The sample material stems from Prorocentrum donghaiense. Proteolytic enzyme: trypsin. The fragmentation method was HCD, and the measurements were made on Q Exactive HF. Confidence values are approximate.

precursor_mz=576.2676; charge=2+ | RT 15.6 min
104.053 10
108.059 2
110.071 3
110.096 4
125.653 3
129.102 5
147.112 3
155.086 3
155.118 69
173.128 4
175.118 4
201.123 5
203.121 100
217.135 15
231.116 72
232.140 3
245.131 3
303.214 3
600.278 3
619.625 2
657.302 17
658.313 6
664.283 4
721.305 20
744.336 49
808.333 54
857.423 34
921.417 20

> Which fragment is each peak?
104.053 (imm(M)) | 173.128 (internal IS-CO) | 175.118 (y1) | 201.123 (internal IS) | 203.121 (a2) | 217.135 (internal MI-CO) | 231.116 (b2) | 232.140 (y2) | 245.131 (internal MI) | 657.302 (y7-CH4SO) | 664.283 (y6) | 721.305 (y7) | 744.336 (y8-CH4SO) | 808.333 (y8) | 857.423 (y9-CH4SO) | 921.417 (y9)

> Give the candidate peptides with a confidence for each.
VMISGGNNM(+15.99)GR
Probability: 99%

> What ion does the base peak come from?
m/z 203.121 is labelled a2, which refers to the first 2 residues (VM), charge 1+, minus CO.

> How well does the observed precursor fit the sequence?
Calculation gives m/z 576.2684, hence an error of -1.4 ppm.

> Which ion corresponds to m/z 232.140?
That's y2 at m/z 232.140, in other words the last 2 residues (GR), charge 1+.